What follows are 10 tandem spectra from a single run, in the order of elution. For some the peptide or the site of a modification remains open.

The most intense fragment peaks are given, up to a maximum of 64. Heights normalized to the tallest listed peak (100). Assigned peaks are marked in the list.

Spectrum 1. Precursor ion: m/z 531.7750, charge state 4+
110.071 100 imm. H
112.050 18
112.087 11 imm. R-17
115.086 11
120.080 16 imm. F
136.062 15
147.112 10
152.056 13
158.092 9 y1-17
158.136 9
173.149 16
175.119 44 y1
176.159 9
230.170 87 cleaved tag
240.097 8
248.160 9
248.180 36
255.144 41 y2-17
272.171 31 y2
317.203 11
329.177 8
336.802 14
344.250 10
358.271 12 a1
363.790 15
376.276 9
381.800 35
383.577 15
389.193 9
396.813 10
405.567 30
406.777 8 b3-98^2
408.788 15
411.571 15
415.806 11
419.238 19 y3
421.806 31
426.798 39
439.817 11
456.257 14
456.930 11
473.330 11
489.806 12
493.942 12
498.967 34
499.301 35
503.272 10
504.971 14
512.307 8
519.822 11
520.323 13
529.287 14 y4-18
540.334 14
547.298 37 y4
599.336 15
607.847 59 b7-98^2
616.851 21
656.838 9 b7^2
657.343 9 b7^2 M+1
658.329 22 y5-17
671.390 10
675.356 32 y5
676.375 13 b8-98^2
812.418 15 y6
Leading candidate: [TMT6plex]-RK[TMT6plex]S[Phospho]GETDHQQFPR
Estimated confidence: 85%
Other contenders: [TMT6plex]-RK[TMT6plex]SGET[Phospho]DHQQFPR (15%)
Too few site-determining ions to place the modification firmly.
PTMs: a TMT 6/10/11-plex tag on the N-terminus, a TMT 6/10/11-plex tag on K2 and phosphorylation on S3 | Elemental formula: C82[13C]8H145N26[15N]2O29P

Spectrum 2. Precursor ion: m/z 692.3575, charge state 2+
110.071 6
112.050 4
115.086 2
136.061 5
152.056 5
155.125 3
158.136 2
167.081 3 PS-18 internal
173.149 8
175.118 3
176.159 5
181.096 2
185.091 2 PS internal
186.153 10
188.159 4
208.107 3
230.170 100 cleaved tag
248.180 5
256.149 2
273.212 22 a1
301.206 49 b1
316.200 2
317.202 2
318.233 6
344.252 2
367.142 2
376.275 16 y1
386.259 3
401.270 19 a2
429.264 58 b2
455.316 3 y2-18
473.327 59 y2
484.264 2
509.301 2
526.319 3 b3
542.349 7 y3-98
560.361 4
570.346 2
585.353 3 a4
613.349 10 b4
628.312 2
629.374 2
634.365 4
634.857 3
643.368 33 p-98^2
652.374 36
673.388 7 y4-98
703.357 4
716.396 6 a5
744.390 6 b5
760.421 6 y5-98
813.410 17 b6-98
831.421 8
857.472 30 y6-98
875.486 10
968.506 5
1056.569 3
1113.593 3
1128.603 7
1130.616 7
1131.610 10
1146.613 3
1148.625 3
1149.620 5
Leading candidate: [TMT6plex]-AQPSMS[Phospho]PK[TMT6plex]
Estimated confidence: 99%
Other contenders: none found
PTMs: a TMT 6/10/11-plex tag on the N-terminus, phosphorylation on S6 and a TMT 6/10/11-plex tag on K8 | Elemental formula: C51[13C]8H101N12[15N]2O19PS

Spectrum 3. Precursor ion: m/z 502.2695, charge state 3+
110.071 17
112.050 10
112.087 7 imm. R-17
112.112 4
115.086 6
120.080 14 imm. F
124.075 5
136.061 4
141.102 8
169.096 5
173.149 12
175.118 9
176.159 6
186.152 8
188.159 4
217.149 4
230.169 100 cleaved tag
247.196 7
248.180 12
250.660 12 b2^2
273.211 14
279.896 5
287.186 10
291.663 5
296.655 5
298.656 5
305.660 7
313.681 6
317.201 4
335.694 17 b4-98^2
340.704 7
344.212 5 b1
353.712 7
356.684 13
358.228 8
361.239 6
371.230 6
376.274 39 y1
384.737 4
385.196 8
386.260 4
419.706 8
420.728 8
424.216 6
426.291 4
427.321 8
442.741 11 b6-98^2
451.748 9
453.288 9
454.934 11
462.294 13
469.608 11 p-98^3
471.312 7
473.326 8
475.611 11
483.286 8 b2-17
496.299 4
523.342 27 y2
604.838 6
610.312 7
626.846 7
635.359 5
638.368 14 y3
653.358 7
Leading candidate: [TMT6plex]-NRTS[Phospho]VDFK[TMT6plex]
Estimated confidence: 70%
Other contenders: [TMT6plex]-NRT[Phospho]SVDFK[TMT6plex] (25%)
Too few site-determining ions to place the modification firmly.

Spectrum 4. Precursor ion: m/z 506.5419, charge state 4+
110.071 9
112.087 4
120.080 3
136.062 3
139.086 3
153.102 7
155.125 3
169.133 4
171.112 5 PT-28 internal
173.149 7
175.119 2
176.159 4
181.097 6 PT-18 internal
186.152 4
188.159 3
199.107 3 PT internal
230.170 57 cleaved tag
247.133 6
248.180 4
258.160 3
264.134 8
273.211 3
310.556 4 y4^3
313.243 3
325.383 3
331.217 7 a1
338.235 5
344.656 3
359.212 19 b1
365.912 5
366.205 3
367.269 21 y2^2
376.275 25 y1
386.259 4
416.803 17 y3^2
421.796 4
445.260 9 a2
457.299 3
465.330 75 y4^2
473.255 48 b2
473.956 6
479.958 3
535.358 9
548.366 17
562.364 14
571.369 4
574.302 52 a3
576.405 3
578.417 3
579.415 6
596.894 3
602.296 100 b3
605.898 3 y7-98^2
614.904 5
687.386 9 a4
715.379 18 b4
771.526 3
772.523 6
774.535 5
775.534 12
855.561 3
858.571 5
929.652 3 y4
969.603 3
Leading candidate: [TMT6plex]-ENELPTT[Phospho]PVK[TMT6plex]K[TMT6plex]
Estimated confidence: 70%
Other contenders: [TMT6plex]-ENELPT[Phospho]TPVK[TMT6plex]K[TMT6plex] (30%)
Too few site-determining ions to place the modification firmly.

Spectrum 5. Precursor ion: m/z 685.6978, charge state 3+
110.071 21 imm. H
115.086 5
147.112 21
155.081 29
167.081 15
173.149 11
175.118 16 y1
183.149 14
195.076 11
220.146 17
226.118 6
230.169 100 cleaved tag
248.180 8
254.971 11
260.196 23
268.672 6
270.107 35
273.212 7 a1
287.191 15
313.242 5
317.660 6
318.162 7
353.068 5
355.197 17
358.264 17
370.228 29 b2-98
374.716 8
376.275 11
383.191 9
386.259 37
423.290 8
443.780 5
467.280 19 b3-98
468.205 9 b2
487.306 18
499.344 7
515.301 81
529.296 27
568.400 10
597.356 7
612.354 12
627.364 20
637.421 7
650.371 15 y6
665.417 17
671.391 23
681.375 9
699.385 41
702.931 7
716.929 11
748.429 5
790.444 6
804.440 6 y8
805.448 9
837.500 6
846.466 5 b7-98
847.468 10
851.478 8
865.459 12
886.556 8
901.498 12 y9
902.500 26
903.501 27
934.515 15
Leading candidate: [TMT6plex]-AS[Phospho]PPPQGPLPGPPGALHR
Estimated confidence: 90%
Other contenders: none found
PTMs: a TMT 6/10/11-plex tag on the N-terminus and phosphorylation on S2 | Elemental formula: C87[13C]4H145N25[15N]O26P

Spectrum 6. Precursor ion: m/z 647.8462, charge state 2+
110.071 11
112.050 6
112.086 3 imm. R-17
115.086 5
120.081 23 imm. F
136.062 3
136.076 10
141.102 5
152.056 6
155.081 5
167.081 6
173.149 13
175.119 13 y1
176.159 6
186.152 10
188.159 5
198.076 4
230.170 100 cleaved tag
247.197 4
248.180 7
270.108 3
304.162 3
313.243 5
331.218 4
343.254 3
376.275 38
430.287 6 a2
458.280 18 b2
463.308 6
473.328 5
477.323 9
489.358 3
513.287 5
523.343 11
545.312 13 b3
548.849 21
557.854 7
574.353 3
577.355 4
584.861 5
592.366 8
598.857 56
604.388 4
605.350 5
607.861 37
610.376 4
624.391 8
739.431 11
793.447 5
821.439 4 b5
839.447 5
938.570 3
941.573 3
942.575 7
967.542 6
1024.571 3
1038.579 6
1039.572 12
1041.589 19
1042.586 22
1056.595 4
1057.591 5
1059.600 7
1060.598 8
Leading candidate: [TMT6plex]-VESFEEVAR
Estimated confidence: 90%
Other contenders: none found
PTMs: a TMT 6/10/11-plex tag on the N-terminus | Elemental formula: C54[13C]4H92N13[15N]O19

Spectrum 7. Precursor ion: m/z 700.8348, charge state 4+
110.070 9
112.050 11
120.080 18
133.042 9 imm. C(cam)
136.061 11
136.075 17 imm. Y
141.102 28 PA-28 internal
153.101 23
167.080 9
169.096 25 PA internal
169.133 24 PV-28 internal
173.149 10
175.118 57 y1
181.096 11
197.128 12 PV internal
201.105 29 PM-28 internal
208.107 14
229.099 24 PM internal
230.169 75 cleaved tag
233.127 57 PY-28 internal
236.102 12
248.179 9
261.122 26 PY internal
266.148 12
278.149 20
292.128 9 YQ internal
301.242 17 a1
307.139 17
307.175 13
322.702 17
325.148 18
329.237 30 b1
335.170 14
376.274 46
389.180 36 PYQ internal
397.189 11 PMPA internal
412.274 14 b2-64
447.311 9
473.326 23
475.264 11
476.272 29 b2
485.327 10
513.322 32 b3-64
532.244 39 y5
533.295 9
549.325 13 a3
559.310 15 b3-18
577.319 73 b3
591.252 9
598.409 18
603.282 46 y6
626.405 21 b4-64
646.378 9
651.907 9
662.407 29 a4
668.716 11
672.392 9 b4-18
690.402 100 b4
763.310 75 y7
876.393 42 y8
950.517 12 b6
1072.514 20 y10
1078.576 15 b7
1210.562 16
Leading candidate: [TMT6plex]-VM[Oxidation]TIPYQPMPASS[Phospho]PVIC[Carbamidomethyl]AGGQDR
Estimated confidence: 75%
Other contenders: [TMT6plex]-VM[Oxidation]TIPYQPMPAS[Phospho]SPVIC[Carbamidomethyl]AGGQDR (20%)
Too few site-determining ions to place the modification firmly.

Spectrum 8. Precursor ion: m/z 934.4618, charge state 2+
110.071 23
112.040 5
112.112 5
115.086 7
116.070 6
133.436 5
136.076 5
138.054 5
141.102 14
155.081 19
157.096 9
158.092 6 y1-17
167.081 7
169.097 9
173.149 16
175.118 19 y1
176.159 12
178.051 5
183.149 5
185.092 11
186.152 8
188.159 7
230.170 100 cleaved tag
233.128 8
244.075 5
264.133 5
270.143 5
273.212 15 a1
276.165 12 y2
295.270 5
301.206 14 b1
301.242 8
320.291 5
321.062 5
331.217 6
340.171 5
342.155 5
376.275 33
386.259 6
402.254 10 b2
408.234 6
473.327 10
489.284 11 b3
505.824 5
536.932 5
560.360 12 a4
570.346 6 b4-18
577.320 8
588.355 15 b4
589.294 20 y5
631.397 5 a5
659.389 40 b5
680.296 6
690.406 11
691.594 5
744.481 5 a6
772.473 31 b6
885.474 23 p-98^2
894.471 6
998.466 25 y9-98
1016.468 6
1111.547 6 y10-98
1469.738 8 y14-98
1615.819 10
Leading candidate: [TMT6plex]-ATSVALPGWS[Phospho]PSETR
Estimated confidence: 98%
Other contenders: none found
PTMs: a TMT 6/10/11-plex tag on the N-terminus and phosphorylation on S10 | Elemental formula: C76[13C]4H128N20[15N]O28P

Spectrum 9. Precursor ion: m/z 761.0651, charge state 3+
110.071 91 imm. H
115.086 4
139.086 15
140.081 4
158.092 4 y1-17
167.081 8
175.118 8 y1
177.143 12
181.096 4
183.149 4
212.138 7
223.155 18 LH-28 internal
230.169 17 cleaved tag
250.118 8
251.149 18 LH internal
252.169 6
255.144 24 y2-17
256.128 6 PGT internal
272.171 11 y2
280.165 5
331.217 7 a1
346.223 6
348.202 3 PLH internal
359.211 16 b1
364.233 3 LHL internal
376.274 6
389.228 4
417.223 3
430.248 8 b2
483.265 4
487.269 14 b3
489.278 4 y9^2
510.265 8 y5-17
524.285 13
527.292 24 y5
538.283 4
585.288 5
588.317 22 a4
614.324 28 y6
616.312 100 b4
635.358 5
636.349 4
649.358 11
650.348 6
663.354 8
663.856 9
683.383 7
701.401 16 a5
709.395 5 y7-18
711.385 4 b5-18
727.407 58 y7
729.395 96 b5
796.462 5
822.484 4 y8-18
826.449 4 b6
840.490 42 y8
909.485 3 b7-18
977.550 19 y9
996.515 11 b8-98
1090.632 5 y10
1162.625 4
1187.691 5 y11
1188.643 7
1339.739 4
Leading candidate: [TMT6plex]-EAGELPTS[Phospho]PLHLLSPGTPR
Estimated confidence: 70%
Other contenders: [TMT6plex]-EAGELPT[Phospho]SPLHLLSPGTPR (25%)
Too few site-determining ions to place the modification firmly.

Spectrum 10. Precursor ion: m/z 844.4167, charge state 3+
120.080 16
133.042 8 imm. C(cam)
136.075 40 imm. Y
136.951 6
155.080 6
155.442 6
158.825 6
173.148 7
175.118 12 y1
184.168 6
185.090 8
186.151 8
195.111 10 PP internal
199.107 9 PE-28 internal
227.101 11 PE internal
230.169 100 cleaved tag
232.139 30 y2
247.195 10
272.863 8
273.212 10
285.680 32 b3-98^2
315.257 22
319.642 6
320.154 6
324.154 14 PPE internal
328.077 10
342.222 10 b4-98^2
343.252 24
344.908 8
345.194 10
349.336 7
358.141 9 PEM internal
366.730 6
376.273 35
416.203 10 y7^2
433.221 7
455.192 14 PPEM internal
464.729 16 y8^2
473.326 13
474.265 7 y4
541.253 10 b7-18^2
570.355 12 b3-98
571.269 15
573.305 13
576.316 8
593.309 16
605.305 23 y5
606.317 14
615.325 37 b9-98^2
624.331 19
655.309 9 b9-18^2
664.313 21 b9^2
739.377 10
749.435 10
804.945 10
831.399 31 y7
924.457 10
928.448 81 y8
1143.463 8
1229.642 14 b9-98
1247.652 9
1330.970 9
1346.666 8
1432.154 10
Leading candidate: [TMT6plex]-RTT[Phospho]LC[Carbamidomethyl]GTLDYLPPEMIEGR
Estimated confidence: 65%
Other contenders: [TMT6plex]-RT[Phospho]TLC[Carbamidomethyl]GTLDYLPPEMIEGR (30%)
Too few site-determining ions to place the modification firmly.

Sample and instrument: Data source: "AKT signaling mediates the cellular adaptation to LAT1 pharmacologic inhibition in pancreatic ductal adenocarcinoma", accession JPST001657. The biological material was derived from Homo sapiens. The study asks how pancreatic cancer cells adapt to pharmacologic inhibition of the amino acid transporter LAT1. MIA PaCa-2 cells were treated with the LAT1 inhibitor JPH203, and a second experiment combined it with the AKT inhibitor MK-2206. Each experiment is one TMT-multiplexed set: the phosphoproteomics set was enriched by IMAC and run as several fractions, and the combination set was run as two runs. Digested with trypsin. Spectra were acquired on Q Exactive.